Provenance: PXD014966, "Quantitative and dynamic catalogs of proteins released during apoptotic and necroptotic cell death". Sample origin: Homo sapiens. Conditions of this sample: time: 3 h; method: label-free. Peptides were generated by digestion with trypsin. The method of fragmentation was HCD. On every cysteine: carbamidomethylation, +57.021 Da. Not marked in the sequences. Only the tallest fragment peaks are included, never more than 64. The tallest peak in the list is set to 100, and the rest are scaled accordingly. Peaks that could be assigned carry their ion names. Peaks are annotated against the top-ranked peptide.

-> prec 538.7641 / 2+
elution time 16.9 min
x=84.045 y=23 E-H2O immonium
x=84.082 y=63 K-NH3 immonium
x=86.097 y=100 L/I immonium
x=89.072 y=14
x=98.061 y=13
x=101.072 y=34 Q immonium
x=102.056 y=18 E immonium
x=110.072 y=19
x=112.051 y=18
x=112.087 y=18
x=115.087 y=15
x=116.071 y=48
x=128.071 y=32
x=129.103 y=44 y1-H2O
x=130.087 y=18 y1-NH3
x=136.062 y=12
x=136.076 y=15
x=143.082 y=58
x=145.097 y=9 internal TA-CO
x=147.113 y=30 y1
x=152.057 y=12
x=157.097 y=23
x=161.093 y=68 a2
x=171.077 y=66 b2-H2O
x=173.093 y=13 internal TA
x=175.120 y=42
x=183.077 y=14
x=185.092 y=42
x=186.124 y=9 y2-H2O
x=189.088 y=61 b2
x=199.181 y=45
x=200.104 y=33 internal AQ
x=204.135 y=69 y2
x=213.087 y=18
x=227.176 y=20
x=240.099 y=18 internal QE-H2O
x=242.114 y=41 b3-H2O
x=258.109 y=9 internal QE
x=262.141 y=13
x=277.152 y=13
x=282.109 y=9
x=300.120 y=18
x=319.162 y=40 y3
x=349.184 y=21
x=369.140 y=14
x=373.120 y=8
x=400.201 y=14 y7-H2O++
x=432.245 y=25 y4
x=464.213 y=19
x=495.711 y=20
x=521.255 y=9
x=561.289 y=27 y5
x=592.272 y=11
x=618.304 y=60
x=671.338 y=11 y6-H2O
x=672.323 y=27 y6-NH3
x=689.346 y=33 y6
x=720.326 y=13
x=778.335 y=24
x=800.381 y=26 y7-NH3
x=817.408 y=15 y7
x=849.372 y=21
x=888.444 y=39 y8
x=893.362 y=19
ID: STAQQELDGK [very strong, 99%]
PTMs: none; Chemical formula: C43H73N13O19; Theoretical neutral mass: 1075.5146 Da; Intensity explained: 56%; From protein: Coatomer subunit beta' (COPB2, P35606); Protein positions: 847-856; Organism: Homo sapiens; Observed mass: 1075.514 Da; Order not shown by the fragments: S1-T2